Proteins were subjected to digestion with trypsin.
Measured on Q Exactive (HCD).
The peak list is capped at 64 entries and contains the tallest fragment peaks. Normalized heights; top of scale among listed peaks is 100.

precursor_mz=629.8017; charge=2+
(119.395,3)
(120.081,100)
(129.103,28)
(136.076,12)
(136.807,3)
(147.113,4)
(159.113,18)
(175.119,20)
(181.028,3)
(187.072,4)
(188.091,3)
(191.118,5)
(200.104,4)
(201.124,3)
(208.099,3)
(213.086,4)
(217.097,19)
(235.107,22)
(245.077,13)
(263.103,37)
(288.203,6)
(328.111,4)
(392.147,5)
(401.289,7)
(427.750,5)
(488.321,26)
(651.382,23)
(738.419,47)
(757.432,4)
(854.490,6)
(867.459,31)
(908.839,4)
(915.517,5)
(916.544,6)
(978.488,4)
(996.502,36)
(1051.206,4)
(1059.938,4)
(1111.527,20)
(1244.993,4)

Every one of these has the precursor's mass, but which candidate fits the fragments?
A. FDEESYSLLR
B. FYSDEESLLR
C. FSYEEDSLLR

Candidate A: FDEESYSLLR.

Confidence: firm, 99%
Explained peaks: y1 +R 175.119 | y2 +L 288.203 | y3 +L 401.289 | y4 +S 488.321 | y5 +Y 651.382 | y6 +S 738.419 | y7 +E 867.459 | y8 +E 996.502 | y9 +D 1111.527 | b2 +FD 263.103 | b3 +E 392.147 | y8-H2O 978.488 | a2 235.107 | SL internal 201.124 | DE internal 245.077 | immonium F 120.081 | immonium Y 136.076